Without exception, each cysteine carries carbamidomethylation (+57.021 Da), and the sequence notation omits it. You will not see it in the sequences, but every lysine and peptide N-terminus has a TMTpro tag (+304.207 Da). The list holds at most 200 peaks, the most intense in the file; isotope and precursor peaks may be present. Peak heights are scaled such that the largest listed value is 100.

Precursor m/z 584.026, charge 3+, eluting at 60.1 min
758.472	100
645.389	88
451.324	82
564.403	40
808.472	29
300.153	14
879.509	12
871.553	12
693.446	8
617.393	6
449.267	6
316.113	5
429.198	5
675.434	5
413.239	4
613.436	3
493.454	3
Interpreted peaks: 300.153 int. LAD, 316.113 int. ADE, 413.239 int. ILAD, 429.198 int. LADE, 449.267 b2, 451.324 y1, 564.403 y2, 617.393 a4, 645.389 b4, 675.434 y3-H2O, 693.446 y3, 758.472 b5, 808.472 y4, 871.553 b6, 879.509 y5
Hits:
1. SGPVILADEIK | 99%
Modifications: only the fixed ones
Formula: C67[13C]14H138N14[15N]4O23
Monoisotopic mass: 1749.0533 Da
Share of listed intensity explained: 98%
Protein match: Arfaptin-1 (ARFIP1, P53367)
Location: 108-118
Taxon: Homo sapiens
Precursor neutral mass: 1749.056 Da

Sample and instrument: The sample comes from Homo sapiens. Sample details: run type: fraction series; extract: whole proteome (no phospho-enrichment); tmt channels: vehicle (DMSO) or ALK inhibitor (AL1), monoculture or coculture with fibroblasts, 4 replicates each; fraction: 14. Protein cleavage by trypsin. Source instrument: Q Exactive.